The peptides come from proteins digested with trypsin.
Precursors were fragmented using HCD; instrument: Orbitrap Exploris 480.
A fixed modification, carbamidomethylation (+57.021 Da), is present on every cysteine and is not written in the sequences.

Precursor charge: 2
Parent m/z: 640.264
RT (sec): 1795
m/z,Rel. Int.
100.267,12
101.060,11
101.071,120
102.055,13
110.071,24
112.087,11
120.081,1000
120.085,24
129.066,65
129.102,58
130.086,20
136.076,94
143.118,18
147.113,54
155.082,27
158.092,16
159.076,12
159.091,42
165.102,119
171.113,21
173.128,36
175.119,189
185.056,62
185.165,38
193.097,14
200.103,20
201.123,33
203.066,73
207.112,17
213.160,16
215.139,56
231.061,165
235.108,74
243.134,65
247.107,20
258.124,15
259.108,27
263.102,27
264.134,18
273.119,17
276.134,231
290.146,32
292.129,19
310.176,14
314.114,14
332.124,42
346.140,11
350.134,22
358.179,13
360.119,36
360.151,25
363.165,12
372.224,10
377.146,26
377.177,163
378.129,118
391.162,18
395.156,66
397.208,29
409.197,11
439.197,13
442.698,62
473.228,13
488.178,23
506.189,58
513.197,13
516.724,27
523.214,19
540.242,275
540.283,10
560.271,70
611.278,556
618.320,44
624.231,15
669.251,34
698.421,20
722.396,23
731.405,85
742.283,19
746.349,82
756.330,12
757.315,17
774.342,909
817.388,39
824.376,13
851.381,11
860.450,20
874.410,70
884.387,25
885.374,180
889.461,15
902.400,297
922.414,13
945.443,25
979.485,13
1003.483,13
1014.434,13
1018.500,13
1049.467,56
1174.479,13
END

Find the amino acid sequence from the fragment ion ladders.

The precursor appears at m/z 640.264 with charge 2+; its neutral mass is 1278.513 Da.

Starting from water plus a proton (19.018), the y series reads from the C-terminus:
y1 175.119: +156.101 = R
y2 290.146: +115.027 = D
y3 377.177: +87.031 = S
y4 540.242: +163.065 = Y
y5 611.278: +71.036 = A
y6 774.342: +163.064 = Y
y7 902.400: +128.058 = Q
y8 1049.467: +147.067 = F
Remainder from the last y ion to MH+: 230.05 = maybe D + D

The b ladder begins at 1.007 (a proton) and is read from the N-terminus:
b2 231.061: +230.054 = maybe D + D
b3 378.129: +147.068 = F
b4 506.189: +128.060 = Q
b5 669.251: +163.062 = Y

These steps get as far as [gap 230.054]FQYAYSDR, leaving the gaps open.

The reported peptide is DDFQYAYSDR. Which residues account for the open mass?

230.054 = DD (calculated 230.054)
The whole peptide comes to 1278.515 Da, against 1278.513 measured.

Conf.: almost certain, 99%
Explained peaks: [(175.119, "y1"), (290.146, "y2"), (377.177, "y3"), (540.242, "y4"), (611.278, "y5"), (774.342, "y6"), (902.400, "y7"), (1049.467, "y8"), (231.061, "b2"), (378.129, "b3"), (506.189, "b4"), (669.251, "b5"), (158.092, "y1-NH3"), (273.119, "y2-NH3"), (360.151, "y3-NH3"), (523.214, "y4-NH3"), (756.330, "y6-H2O"), (757.315, "y6-NH3"), (884.387, "y7-H2O"), (885.374, "y7-NH3"), (442.698, "y7-H2O++"), (516.724, "y8-NH3++"), (360.119, "b3-H2O"), (488.178, "b4-H2O"), (203.066, "a2"), (350.134, "a3"), (207.112, "YA-CO internal"), (235.108, "YA internal"), (263.102, "DF internal"), (264.134, "QY-CO internal"), (276.134, "FQ internal"), (292.129, "QY internal"), (363.165, "QYA internal"), (391.162, "DFQ internal"), (439.197, "FQY internal"), (101.071, "Imm-Q"), (112.087, "Imm-R-NH3"), (120.081, "Imm-F"), (136.076, "Imm-Y")]